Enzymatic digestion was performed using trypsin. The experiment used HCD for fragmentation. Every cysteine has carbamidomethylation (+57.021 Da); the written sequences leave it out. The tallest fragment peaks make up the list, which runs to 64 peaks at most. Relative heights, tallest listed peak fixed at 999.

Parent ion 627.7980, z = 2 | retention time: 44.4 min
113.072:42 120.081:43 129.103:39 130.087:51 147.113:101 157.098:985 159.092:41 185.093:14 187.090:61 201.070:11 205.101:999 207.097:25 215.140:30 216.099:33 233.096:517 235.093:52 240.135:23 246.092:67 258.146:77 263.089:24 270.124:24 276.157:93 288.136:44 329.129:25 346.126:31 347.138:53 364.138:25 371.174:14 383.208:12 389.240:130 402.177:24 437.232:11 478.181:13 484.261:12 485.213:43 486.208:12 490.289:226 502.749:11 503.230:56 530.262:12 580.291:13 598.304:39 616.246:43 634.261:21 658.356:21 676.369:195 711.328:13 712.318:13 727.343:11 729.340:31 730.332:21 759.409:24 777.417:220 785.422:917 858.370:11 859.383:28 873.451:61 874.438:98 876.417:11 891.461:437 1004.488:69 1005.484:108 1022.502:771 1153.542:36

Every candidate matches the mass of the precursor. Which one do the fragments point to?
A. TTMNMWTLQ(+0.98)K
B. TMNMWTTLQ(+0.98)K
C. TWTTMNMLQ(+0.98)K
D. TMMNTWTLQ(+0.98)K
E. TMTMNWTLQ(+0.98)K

D. The number of matched b and y ions is 6 for A, 10 for B, 5 for C, 12 for D and 8 for E.

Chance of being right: 99%
Marked peaks: 205.101 -> a2 | 1022.502 -> y8 | 233.096 -> b2 | 891.461 -> y7 | 490.289 -> y4 | 777.417 -> y6 | 676.369 -> y5 | 389.240 -> y3 | 1005.484 -> y8-NH3 | 147.113 -> y1 | 874.438 -> y7-NH3 | 276.157 -> y2 | 258.146 -> y2-H2O | 1004.488 -> y8-H2O | 246.092 -> internal MN | 873.451 -> y7-H2O | 503.230 -> internal NTWT | 347.138 -> internal MNT | 235.093 -> internal MM-CO | 130.087 -> y1-NH3 | 288.136 -> internal TW | 159.092 -> imm. W | 129.103 -> y1-H2O | 1153.542 -> y9 | 216.099 -> internal NT | 346.126 -> b3-H2O | 215.140 -> internal TL | 329.129 -> internal MNT-H2O | 364.138 -> b3 | 270.124 -> internal TW-H2O | 759.409 -> y6-H2O | 402.177 -> internal NTW | 263.089 -> internal MM | 658.356 -> y5-H2O | 478.181 -> b4 | 530.262 -> internal WTLQ(+0.98) | 437.232 -> y7-H2O^2 | 502.749 -> y8-H2O^2